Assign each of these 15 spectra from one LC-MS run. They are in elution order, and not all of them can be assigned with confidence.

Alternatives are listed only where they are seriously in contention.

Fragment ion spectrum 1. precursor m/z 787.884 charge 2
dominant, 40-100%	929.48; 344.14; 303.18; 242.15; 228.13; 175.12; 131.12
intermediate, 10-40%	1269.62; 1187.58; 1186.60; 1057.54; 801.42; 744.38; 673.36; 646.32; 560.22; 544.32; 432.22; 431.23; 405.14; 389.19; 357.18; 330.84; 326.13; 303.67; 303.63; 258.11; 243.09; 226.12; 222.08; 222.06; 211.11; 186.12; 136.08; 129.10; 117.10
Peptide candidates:
  LQM(ox)EQQQQ(deam)LQQR (0.80)
  LQM(ox)EQQQQLQ(deam)QR (0.10)
  LQM(ox)EQQQ(deam)QLQQR (0.05)
The doubt is over which residue is modified.
Peak annotations (top candidate): 175.12 y1+ | 242.15 b2+ | 303.18 y2+ | 389.19 b3+ | 405.14 QM(ox)E internal | 431.23 y3+ | 544.32 y4+ | 673.36 y5+ | 801.42 y6+ | 929.48 y7+ | 1057.54 y8+ | 1186.60 y9+ | 1269.62 y10-CH4SO+

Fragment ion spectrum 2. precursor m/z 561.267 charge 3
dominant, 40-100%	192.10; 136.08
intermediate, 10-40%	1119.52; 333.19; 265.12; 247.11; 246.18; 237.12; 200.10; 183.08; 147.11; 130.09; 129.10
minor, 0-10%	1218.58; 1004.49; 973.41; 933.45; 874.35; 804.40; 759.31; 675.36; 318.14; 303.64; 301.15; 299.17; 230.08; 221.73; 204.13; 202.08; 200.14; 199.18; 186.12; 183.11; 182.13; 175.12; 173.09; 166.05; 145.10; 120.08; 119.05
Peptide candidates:
  YTAQVDAEEK(cam)EDVK (0.70)
Peak annotations: 129.10 y1-H2O+ | 130.09 y1-NH3+ | 136.08 Y immonium | 145.10 TA-CO internal | 147.11 y1+ | 173.09 TA internal | 200.10 AQ internal | 237.12 a2+ | 246.18 y2+ | 247.11 b2-H2O+ | 265.12 b2+ | 299.17 AQV internal | 301.15 TAQ internal | 318.14 b3-H2O+ | 675.36 y5+ | 804.40 y6+ | 933.45 y7+ | 1004.49 y8+ | 1119.52 y9+ | 1218.58 y10+

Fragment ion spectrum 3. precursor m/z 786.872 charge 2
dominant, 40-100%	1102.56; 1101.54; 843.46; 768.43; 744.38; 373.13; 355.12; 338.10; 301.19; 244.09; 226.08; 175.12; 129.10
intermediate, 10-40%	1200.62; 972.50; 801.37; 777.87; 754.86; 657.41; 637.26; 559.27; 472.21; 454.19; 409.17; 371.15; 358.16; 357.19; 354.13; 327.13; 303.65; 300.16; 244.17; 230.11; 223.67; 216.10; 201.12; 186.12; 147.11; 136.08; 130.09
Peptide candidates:
  ENEVEEVK(cam)EEGPK (0.75)
Peak annotations: 129.10 y1-H2O+ | 130.09 y1-NH3+ | 147.11 y1+ | 216.10 a2+ | 226.08 b2-H2O+ | 244.09 b2+ | 244.17 y2+ | 301.19 y3+ | 355.12 b3-H2O+ | 358.16 EVE internal | 373.13 b3+ | 454.19 b4-H2O+ | 472.21 b4+ | 559.27 y5+ | 744.38 y6+ | 777.87 precursor-H2O++ | 843.46 y7+ | 972.50 y8+ | 1101.54 y9+

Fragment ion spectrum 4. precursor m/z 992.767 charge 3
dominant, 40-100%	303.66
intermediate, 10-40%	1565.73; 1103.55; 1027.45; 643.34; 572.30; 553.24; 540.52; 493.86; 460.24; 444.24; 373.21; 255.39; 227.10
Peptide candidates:
  EHASC(cam)GQTGVENMQNTQAM(ox)ELAGAAPEK via the M+1 peak (0.50)
Peak annotations: 373.21 y3+ | 444.24 y4+ | 572.30 y6+ | 643.34 y7+ | 1103.55 y11+

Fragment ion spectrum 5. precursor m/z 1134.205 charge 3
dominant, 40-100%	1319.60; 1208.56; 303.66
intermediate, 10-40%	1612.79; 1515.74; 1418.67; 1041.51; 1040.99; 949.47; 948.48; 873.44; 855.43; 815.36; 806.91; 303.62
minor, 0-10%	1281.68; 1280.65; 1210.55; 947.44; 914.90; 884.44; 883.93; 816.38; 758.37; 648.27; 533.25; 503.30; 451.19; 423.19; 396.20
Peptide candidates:
  HSSLELGRGTQEGYPGGRPTC(cam)AVN(deam)TKAEDPGR via the M+2 peak (0.50)
  HSSLELGRGTQ(deam)EGYPGGRPTC(cam)AVNTKAEDPGR via the M+2 peak (0.05)
Peak annotations (top candidate): 758.37 b14++ | 855.43 y8-H2O+ | 873.44 y8+ | 1515.74 b14+ | 1612.79 b15+

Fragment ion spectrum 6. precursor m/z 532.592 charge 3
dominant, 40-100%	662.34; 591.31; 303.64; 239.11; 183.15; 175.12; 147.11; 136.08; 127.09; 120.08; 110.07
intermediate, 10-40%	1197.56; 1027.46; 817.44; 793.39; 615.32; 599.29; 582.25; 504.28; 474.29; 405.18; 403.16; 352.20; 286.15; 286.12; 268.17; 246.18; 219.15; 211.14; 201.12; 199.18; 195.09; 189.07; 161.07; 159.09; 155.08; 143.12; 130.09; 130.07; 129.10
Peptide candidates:
  MGPLGLD(-h2o)HMASSIER (0.85)
Chemical formula: C67H110N20O21S2 | Calculated monoisotopic mass: 1594.7596 Da | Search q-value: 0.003
Peak annotations: 110.07 H immonium | 161.07 a2+ | 175.12 y1+ | 189.07 b2+ | 268.17 GPL internal | 286.12 b3+ | 286.15 y2-H2O+ | 405.18 GLD(-h2o)H internal | 504.28 y4+ | 591.31 y5+ | 599.29 y11++ | 662.34 y6+ | 793.39 y7+ | 1027.46 y9+ | 1197.56 y11+

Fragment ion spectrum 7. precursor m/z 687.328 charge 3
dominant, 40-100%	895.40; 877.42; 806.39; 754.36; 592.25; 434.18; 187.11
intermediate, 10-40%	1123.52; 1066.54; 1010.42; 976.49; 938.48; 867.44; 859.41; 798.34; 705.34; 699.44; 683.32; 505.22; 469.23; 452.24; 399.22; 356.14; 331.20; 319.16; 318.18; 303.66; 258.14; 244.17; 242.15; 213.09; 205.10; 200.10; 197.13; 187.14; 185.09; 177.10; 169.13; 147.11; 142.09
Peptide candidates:
  FGIAAK(cm)YQIDPDAC(cam)FSAK (0.70)
Peak annotations: 147.11 y1+ | 177.10 a2+ | 205.10 b2+ | 242.15 GIA internal | 318.18 b3+ | 452.24 y4+ | 683.32 y6+ | 798.34 y7+ | 895.40 y8+ | 1010.42 y9+ | 1123.52 y10+

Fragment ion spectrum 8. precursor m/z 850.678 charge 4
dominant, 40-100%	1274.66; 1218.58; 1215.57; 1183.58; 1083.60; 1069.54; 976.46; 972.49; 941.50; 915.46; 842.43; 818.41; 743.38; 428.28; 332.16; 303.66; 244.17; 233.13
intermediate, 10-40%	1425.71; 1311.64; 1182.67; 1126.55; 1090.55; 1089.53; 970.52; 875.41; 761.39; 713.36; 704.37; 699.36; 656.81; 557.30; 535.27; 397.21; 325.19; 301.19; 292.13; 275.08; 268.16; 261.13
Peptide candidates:
  AIDVWAIGC(cam)IFAELLTAEPLFFC(cam)KEEDIK via the M+1 peak (0.50)
Peak annotations: 713.36 y11++ | 761.39 y6+ | 1215.57 y9+ | 1311.64 y10-NH3+ | 1425.71 y11+

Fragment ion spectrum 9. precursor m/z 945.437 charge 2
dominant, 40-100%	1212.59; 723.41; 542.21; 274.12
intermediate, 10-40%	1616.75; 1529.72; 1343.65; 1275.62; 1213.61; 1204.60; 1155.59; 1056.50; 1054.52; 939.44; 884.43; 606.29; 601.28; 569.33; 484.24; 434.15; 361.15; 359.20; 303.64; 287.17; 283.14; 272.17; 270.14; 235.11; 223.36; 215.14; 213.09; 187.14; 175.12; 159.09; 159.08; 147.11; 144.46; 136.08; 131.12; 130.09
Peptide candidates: unknown

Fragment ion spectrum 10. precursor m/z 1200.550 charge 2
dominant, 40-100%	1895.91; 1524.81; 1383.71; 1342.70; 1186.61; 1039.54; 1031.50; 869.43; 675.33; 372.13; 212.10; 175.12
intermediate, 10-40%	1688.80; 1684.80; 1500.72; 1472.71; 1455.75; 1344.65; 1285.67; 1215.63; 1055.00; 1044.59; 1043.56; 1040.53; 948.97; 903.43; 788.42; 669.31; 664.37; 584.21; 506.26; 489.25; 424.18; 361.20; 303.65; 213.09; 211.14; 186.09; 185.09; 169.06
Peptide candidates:
  NC(cam)FRMTDQEAIQDLWQWR via the M+3 peak (0.99)
Chemical formula: C104H153N31O31S2 | Calculated monoisotopic mass: 2396.0790 Da | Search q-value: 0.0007
Peak annotations: 175.12 y1+ | 361.20 y2+ | 489.25 y3+ | 675.33 y4+ | 788.42 y5+ | 903.43 y6+ | 1031.50 y7+ | 1215.63 y9+ | 1344.65 y10+ | 1472.71 y11+ | 1688.80 y13+

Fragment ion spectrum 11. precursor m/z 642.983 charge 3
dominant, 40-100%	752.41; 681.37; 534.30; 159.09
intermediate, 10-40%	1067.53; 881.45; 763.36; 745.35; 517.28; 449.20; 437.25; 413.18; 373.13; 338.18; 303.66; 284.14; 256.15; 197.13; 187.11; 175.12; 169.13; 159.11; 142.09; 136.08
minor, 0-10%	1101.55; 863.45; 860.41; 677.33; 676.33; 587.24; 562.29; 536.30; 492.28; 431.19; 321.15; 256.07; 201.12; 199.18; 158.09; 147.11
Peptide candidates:
  K(cm)FDLNSPWEAFPVYR (0.75)
Peak annotations: 136.08 Y immonium | 158.09 y1-NH3+ | 159.09 W immonium | 159.11 a1+ | 169.13 PV-CO internal | 175.12 y1+ | 197.13 PV internal | 256.15 PW-CO internal | 284.14 PW internal | 321.15 y2-NH3+ | 338.18 y2+ | 413.18 PWE internal | 431.19 b3-H2O+ | 437.25 y3+ | 449.20 b3+ | 517.28 y4-NH3+ | 534.30 y4+ | 562.29 b4+ | 676.33 b5+ | 681.37 y5+ | 745.35 b6-H2O+ | 752.41 y6+ | 763.36 b6+ | 860.41 b7+ | 863.45 y7-H2O+ | 881.45 y7+ | 1067.53 y8+

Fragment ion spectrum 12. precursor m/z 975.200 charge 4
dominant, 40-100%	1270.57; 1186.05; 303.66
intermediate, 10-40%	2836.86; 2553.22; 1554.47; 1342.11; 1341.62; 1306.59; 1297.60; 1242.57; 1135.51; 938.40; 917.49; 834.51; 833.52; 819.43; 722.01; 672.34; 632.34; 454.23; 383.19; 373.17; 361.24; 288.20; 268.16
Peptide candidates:
  ASVDPVAADLEM(ox)AAGLTDIFQHDTYC(cam)GDVWNTNKR via the M+1 peak (0.45)
  ASVDPVAADLEM(ox)AAGLTDIFQ(deam)HDTYC(cam)GDVWNTNKR (0.10)
Deamidation and a 13C precursor both add about 1 Da.
Peak annotations (top candidate): 268.16 PVA internal | 373.17 b4+ | 383.19 DPVA internal | 454.23 PVAAD internal | 632.34 y5+ | 917.49 y7+ | 938.40 y15-H2O++ | 1270.57 y21++ | 1297.60 y22-NH3++ | 1341.62 y23++

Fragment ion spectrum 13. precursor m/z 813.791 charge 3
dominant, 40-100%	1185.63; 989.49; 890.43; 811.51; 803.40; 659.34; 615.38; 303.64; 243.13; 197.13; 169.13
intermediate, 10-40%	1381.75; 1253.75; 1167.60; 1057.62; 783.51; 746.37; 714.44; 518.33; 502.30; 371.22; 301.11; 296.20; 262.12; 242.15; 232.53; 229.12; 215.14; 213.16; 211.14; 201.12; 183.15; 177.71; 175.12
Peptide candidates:
  LELSPPPPLLPVPVVSGSPVGSSGR via the M+1 peak (0.90)
Chemical formula: C111H184N28O33 | Calculated monoisotopic mass: 2437.3581 Da | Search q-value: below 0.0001
Peak annotations: 169.13 PV-CO internal | 175.12 y1+ | 183.15 PL-CO internal | 197.13 PV internal | 201.12 LS internal | 211.14 PL internal | 215.14 a2+ | 243.13 b2+ | 296.20 VPV internal | 502.30 PPPPL internal | 518.33 PPPLL internal | 615.38 PPPPLL internal | 659.34 y7+ | 746.37 y8+ | 803.40 y9+ | 890.43 y10+ | 989.49 y11+ | 1057.62 b10+ | 1167.60 y13-H2O+ | 1185.63 y13+ | 1253.75 b12+ | 1381.75 y15+

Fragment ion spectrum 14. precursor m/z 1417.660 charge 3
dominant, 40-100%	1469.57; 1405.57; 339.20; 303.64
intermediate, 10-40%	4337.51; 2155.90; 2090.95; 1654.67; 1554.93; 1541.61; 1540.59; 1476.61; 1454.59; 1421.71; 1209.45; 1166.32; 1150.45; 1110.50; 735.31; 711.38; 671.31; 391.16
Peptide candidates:
  LTDADAMKYTIVVSATASDAAPLQYLAPYSGC(cam)SM(ox)GEYFR via the M+1 peak (0.50)
  LTDADAMKYTIVVSATASDAAPLQ(deam)YLAPYSGC(cam)SM(ox)GEYFR (0.10)
Deamidation and a 13C precursor both add about 1 Da.
Peak annotations (top candidate): 671.31 y5+ | 1110.50 b10+ | 1209.45 y10+ | 1405.57 y12-CH4SO+ | 1421.71 b13+ | 1469.57 y12+ | 1540.59 y13+

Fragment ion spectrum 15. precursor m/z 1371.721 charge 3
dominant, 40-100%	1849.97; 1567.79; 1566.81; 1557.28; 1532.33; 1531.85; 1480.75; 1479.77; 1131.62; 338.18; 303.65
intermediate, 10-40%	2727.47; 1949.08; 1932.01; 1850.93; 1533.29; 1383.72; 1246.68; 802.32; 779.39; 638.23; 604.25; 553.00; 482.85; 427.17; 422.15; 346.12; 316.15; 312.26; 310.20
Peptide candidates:
  YEESEVISLPFLDQLVSTLVGLLSPHNPALAAAALDYR via the M+1 peak (0.85)
Chemical formula: C188H295N45O58 | Calculated monoisotopic mass: 4111.1518 Da | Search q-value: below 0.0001
Peak annotations: 316.15 SEV internal | 338.18 y2+ | 346.12 EES internal | 422.15 b3+ | 638.23 b5+ | 779.39 y7+ | 1131.62 y11+ | 1479.77 y14+ | 1531.85 y29++ | 1566.81 y15+ | 1849.97 y18+ | 1932.01 y19-NH3+ | 1949.08 y19+

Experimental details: Species listed for the study: Caenorhabditis elegans and Homo sapiens. Enzyme used for proteolysis: trypsin. MS/MS on Q Exactive HF, fragmentation by HCD.